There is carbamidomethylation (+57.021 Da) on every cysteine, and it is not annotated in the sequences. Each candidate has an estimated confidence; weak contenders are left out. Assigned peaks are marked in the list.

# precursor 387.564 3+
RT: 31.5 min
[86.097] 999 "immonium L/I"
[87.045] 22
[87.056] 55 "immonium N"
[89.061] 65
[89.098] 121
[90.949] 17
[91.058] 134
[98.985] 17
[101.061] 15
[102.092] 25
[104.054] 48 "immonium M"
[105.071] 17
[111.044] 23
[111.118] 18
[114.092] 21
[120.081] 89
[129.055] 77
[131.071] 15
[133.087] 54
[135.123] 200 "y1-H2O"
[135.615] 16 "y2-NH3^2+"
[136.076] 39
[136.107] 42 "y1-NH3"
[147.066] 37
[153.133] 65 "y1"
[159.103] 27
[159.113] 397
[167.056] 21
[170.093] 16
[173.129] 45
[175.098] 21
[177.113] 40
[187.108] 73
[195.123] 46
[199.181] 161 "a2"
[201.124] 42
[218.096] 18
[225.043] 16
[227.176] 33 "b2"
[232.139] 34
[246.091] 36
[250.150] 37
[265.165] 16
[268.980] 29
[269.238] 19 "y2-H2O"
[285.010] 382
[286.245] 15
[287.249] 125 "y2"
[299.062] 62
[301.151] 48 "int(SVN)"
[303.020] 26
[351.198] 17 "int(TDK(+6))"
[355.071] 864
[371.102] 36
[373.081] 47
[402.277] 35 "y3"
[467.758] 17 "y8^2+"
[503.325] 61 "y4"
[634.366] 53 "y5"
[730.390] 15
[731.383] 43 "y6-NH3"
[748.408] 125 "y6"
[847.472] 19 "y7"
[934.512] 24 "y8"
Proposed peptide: ILSVNMTDK(+6)K(+6) (prob. 0.99)
Theoretical neutral mass: 1159.6674 Da | Explained intensity: 41% | Backbone bonds with an ion: 8 of 9 | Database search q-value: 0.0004 | Protein match: Sucrase-isomaltase, intestinal (Mgam, A0A571BF69) | Protein positions: 3593-3602 | Taxon: Mus musculus | Measured neutral mass: 1159.670 Da | Order not shown by the fragments: none

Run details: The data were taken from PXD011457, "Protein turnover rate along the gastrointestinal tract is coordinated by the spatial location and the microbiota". Derived from Mus musculus. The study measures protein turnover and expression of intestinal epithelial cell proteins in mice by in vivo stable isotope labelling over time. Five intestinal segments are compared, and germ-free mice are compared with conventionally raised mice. Proteolysis: trypsin. The fragments were produced by HCD.